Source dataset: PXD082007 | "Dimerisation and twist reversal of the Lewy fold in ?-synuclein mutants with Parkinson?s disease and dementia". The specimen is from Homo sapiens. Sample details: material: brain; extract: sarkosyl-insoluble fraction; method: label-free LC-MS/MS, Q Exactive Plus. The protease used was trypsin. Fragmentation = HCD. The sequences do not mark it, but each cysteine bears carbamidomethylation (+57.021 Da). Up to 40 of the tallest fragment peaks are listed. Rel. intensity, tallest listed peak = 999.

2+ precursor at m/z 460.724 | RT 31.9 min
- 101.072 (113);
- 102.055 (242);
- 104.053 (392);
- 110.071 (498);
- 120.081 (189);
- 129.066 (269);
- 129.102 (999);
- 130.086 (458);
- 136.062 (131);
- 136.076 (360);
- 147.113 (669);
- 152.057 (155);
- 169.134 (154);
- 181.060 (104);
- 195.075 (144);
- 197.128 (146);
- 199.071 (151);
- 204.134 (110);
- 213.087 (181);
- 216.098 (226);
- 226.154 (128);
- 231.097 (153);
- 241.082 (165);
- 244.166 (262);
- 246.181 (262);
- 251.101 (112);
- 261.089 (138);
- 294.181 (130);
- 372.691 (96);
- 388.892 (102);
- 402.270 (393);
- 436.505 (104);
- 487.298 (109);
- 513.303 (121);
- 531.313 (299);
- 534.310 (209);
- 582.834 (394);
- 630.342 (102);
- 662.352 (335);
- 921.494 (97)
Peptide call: EEMEGVVK, probability 0.99
PTMs: none | Formula: C38H65N9O15S | Calculated monoisotopic mass: 919.4321 Da | Share of listed intensity explained: 48% | Bonds covered: 5 of 7 | Source protein: Serine/threonine-protein kinase TBK1 (TBK1, Q9UHD2) | Protein positions: 695-702
Annotated peaks:
mz,ion
102.055,a1
104.053,imm M
129.102,y1-18
130.086,y1-17
147.113,y1
231.097,a2
241.082,b2-18
246.181,y2
402.270,y4
513.303,y5-18
531.313,y5
662.352,y6